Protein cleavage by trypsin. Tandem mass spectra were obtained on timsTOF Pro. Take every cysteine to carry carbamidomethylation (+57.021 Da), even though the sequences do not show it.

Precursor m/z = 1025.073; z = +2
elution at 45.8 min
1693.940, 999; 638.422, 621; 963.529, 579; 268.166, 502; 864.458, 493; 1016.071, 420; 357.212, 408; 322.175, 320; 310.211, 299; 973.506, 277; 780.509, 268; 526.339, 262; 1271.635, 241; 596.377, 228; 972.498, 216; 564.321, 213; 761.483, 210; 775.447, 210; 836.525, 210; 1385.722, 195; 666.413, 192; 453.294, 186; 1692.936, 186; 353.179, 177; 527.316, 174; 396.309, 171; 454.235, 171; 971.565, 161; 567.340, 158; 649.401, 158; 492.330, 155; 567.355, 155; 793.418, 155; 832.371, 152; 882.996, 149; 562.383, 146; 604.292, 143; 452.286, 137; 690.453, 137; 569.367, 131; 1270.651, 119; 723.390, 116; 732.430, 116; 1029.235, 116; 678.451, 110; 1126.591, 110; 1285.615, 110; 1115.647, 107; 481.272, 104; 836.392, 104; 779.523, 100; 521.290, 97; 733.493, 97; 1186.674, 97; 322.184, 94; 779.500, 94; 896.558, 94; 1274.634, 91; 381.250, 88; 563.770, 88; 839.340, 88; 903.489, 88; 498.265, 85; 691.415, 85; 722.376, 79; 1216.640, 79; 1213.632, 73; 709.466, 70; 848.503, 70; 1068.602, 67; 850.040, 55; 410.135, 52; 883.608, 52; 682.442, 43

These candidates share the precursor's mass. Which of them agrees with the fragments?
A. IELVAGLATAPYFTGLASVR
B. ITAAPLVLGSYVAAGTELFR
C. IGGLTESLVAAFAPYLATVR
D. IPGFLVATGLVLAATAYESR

B: ITAAPLVLGSYVAAGTELFR. Count of matched b and y ions: 1 for A, 15 for B, 0 for C and 1 for D.

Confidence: very high
Matched peaks:
| m/z | ion |
|---|---|
| 322.184 | y2 |
| 564.321 | y4 |
| 722.376 | y6 |
| 793.418 | y7 |
| 864.458 | y8 |
| 963.529 | y9 |
| 1126.591 | y10 |
| 1213.632 | y11 |
| 1270.651 | y12 |
| 1692.936 | y16 |
| 357.212 | b4 |
| 567.355 | b6 |
| 666.413 | b7 |
| 779.500 | b8 |
| 836.525 | b9 |
| 268.166 | b3-H2O |
| 761.483 | b8-H2O |
| 1068.602 | b11-H2O |
| 638.422 | a7 |
| 1016.071 | precursor-H2O++ |
| 310.211 | int PLV |
| 381.250 | int APLV |